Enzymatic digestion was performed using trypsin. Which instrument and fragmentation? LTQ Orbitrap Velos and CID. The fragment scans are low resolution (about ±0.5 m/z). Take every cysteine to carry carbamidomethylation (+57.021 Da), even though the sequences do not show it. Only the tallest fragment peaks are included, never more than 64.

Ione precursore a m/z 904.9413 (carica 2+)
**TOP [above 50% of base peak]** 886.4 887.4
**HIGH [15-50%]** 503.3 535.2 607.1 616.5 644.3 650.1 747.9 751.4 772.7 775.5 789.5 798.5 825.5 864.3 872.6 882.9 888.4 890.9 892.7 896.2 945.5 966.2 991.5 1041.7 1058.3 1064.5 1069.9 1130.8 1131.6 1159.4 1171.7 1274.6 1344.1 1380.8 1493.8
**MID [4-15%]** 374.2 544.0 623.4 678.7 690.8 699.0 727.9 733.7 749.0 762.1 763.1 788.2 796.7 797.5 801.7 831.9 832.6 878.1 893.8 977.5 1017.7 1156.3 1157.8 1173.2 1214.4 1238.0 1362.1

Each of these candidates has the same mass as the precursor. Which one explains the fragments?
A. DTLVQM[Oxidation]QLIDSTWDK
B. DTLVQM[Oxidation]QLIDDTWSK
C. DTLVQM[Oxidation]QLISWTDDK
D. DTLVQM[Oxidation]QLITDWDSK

(D)
b and y ions matched to peaks: 11 for A, 10 for B, 9 for C and 13 for D.

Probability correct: 0.99
Ions assigned:
535.2: y4
650.1: y5
751.4: y6
864.3: y7
977.5: y8
1380.8: y11
690.8: y11²⁺
945.5: b8
1058.3: b9
1159.4: b10
1274.6: b11
896.2: parent-H2O²⁺